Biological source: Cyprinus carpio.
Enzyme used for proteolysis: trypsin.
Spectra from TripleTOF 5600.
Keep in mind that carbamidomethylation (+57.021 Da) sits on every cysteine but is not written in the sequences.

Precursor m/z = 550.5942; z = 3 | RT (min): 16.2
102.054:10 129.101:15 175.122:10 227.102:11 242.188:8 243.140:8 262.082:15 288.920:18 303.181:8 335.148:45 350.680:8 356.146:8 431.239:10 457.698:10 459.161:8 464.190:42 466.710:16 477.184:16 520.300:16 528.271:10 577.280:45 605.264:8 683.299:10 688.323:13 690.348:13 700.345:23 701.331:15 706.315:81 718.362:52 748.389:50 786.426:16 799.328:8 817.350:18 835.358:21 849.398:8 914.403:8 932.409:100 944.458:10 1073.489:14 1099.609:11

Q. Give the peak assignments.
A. 175.122 y1+ +R | 335.148 y2+ +C | 464.190 y3+ +E | 577.280 y4+ +I | 706.315 y5+ +E | 835.358 y6+ +E | 932.409 y7+ +P | 466.710 y7++ | 242.188 b2+ +KI | 718.362 b6+ | 944.458 b8+ +PE | 1073.489 b9+ +E | 817.350 y6-H2O+ | 914.403 y7-H2O+ | 457.698 y7-H2O++ | 700.345 b6-H2O+ | 701.331 b6-NH3+ | 350.680 b6-H2O++ | 227.102 int(PE) | 356.146 int(PEE) | 102.054 imm E

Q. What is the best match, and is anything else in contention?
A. KITCQSPEEIECR (very strong, 99%)

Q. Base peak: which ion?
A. The signal at m/z 932.409 is annotated y7+: the last 7 residues (PEEIECR), charge 1+.

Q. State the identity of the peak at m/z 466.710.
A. The peak at m/z 466.710 is y7++: the last 7 residues (PEEIECR), charge 2+.

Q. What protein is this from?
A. Mucin 5.1, oligomeric mucus/gel-forming (A0A8C2HZ57), residues 1417 to 1429; number of other genes with the same peptide: 1.